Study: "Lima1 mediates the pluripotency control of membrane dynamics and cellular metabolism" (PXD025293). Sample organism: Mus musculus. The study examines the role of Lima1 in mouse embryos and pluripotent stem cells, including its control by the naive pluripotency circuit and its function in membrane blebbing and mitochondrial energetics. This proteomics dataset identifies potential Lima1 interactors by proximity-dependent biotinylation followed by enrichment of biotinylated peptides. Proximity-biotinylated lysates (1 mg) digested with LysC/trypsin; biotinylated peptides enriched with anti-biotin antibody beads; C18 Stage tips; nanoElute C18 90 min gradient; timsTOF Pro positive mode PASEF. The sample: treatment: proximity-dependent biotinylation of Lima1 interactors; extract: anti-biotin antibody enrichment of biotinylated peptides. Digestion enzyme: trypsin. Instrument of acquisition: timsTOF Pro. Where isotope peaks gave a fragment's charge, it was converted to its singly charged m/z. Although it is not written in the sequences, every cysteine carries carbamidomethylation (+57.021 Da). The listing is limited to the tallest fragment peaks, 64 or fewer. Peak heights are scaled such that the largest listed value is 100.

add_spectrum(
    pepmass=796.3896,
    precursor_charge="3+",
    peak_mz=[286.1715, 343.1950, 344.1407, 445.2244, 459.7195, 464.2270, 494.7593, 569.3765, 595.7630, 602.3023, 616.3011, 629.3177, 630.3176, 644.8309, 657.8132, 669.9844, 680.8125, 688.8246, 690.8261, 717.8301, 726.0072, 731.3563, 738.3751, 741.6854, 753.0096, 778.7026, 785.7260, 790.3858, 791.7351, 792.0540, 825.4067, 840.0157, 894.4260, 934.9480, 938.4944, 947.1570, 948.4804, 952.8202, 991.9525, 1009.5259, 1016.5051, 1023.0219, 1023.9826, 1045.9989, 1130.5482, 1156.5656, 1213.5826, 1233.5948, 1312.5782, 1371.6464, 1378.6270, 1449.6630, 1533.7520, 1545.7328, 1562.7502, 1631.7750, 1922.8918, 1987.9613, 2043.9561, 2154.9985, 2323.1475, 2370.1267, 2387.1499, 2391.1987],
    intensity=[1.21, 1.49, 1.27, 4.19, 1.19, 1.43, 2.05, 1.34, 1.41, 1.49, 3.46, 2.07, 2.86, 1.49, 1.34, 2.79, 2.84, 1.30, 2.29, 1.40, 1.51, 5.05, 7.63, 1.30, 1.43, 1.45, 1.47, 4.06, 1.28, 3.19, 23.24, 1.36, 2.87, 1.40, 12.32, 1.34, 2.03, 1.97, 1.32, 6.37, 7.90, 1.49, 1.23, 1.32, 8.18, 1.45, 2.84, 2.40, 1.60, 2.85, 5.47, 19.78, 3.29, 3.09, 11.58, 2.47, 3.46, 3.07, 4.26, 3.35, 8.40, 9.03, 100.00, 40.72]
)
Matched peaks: y6 at 738.3751 | y7 +S at 825.4067 | y8 +L at 938.4944 | y9 +A at 1009.5259 | y10 +M(ox) at 1156.5656 | y12 +NT at 1371.6464 | y17 at 1987.9613 | b3 +TLQ at 343.1950 | b7 at 731.3563 | b9 +WV at 1016.5051 | b10 +N at 1130.5482 | b11 2+ +T at 616.3011 | b12 +M(ox) at 1378.6270 | b13 +A at 1449.6630 | b14 +L at 1562.7502 | y19-H2O at 2154.9985 | b11-H2O at 1213.5826 | b12-H2O 2+ at 680.8125 | b14-NH3 at 1545.7328 | b15-H2O at 1631.7750 | prec-H2O 3+ at 790.3858 | prec at 2387.1499
Top hit: TLQGHGHWVNTM(ox)ALSTDYALR
Confidence: 99%
Other contenders: -
Elemental formula: C104H159N31O32S | Calculated mass: 2386.1488 Da | Mass error: -0.8 ppm | Explained intensity: 64% | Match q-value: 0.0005 | Source protein: Notchless protein homolog 1 (Nle1, Q8VEJ4) | Location: 282-302 | Protein's organism: Mus musculus | Order taken from the database: T1-Q3, H5-H7, W8-V9, T16-R21